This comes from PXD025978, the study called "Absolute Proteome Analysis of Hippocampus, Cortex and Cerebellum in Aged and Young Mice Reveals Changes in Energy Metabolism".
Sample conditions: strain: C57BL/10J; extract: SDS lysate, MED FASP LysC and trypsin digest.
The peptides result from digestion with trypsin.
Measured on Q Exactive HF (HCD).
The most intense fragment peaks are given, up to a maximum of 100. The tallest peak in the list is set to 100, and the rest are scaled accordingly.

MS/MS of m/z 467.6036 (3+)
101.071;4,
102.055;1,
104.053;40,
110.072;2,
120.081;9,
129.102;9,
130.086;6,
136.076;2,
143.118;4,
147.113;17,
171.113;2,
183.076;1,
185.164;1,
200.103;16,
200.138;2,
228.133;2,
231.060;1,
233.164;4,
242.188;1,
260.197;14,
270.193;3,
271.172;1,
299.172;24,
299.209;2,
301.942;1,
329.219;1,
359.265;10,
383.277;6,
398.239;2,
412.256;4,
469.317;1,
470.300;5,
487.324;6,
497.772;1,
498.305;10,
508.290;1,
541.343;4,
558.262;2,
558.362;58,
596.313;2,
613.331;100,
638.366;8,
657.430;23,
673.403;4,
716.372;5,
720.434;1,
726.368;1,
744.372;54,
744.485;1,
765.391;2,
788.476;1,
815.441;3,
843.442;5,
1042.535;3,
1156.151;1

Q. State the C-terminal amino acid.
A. Lysine, K.

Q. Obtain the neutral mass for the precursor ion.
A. Taking the proton mass 1.00728 off the m/z and then multiplying by 3 gives 1399.789 Da.

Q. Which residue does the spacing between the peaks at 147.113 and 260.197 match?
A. That is a gap of 113.084, so it matches leucine or isoleucine (L/I) (residue mass 113.084).

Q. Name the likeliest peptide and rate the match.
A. RLIDDMVAQVLK
Certainty: 0.99

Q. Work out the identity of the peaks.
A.
b5 613.33
y5 558.36
b6 744.37
Imm-M 104.05
int(VAQ) 299.17
y6 657.43
y1 147.11
int(AQ) 200.10
y2 260.20
y3 359.27
b4 498.31
y1-H2O 129.10
y1-NH3 130.09
b3 383.28
y4 487.32
y4-NH3 470.30
b7 843.44
a6 716.37
int(VA-CO) 143.12
int(AQVL) 412.26
Imm-Q 101.07
a7 815.44
b2 270.19
b9 1042.54
int(VAQV) 398.24
int(QV-CO) 200.14
int(VA) 171.11
int(QV) 228.13
y4-H2O 469.32
int(DD) 231.06
b6-H2O 726.37
y2-H2O 242.19
y7 788.48
y6(2+) 329.22
y5-NH3(2+) 271.17